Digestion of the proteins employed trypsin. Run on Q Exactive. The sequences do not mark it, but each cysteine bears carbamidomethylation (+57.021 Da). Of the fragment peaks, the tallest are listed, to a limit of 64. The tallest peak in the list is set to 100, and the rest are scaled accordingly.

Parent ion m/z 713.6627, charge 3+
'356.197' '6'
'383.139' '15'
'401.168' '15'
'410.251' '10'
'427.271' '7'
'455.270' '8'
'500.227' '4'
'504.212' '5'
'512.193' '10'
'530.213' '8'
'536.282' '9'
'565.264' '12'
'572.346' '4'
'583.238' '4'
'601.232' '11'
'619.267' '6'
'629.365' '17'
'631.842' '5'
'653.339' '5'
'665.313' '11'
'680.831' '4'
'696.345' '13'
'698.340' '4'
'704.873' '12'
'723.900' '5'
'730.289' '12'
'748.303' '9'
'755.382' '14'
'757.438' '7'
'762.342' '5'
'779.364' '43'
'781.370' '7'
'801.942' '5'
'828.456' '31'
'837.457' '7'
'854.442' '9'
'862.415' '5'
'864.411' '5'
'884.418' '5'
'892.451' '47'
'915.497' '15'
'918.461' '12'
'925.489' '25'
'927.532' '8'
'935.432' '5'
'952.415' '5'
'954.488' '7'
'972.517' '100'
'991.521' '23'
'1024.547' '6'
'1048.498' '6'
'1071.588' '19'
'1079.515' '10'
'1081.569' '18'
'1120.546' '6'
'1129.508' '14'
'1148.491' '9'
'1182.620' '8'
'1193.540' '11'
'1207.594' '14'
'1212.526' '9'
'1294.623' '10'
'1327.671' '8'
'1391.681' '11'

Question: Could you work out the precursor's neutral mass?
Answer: The calculation (m/z − 1.00728) × 3 returns 2137.966 Da.

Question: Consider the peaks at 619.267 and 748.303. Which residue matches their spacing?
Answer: Difference 129.036, in line with glutamate (E) (residue mass 129.043).

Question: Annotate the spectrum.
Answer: {"y4": 536.282, "y5": 665.313, "y6": 779.364, "y7": 892.451, "y8": 991.521, "y9": 1120.546, "y10": 1207.594, "y11": 1294.623, "y12": 1391.681, "y12 2+": 696.345, "b6": 619.267, "b7": 748.303, "y6-NH3": 762.342, "y7-CH4SO": 828.456, "b4-H2O": 401.168, "b5-H2O": 530.213, "b7-H2O": 730.289, "internal-LNEM[+15.9949]": 504.212}

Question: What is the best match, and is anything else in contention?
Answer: ETSTEAEPSSEVLNEM[+15.9949]IEK
Conf.: 99%
Competing matches: none in contention

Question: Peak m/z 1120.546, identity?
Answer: That peak, m/z 1120.546, is y9: the last 9 residues (EVLNEMIEK), charge 1+.

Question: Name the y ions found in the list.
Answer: y4, y5, y6, y7, y8, y9, y10, y11 and y12.

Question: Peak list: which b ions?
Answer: b6 and b7.